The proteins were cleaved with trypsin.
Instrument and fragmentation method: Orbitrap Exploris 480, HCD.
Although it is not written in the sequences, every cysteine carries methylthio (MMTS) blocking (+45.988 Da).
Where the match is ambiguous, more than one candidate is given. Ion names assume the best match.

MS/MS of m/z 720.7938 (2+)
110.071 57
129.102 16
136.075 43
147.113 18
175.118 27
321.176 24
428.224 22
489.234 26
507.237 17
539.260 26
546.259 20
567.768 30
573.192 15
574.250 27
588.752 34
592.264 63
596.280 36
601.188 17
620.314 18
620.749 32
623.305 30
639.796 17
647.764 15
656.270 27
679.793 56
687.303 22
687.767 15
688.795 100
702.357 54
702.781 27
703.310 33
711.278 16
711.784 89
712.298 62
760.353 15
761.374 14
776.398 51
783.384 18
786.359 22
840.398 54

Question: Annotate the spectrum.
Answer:
175.118: y1 +R
507.237: y4 +AM(+15.99)N
620.314: y5 +L
783.384: y6 +Y
840.398: y7 +G
489.234: y8++ +H
546.259: y10++ +GG
620.749: y11++ +C
656.270: y12++ +A
601.188: b6
776.398: y7-CH4SO
588.752: y11-CH4SO++
647.764: y12-NH3++
573.192: a6
688.795: p-CH4SO++
711.784: p-H2O++
110.071: imm. H
136.075: imm. Y

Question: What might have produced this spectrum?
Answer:
1. EACGGHGYLAM(+15.99)NR - 99%

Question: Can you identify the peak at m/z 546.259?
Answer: At m/z 546.259 the ion is y10++, which denotes the last 10 residues (GGHGYLAMNR), charge 2+.

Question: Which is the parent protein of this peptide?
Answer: Acyl-coenzyme A oxidase (Acox3, A0A8I6AGJ0), residues 424 to 436.

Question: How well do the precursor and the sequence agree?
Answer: The error is -1.0 ppm, given a calculated m/z of 720.7945.

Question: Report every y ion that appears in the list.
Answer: y1, y4, y5, y6, y7, y8, y10, y11 and y12.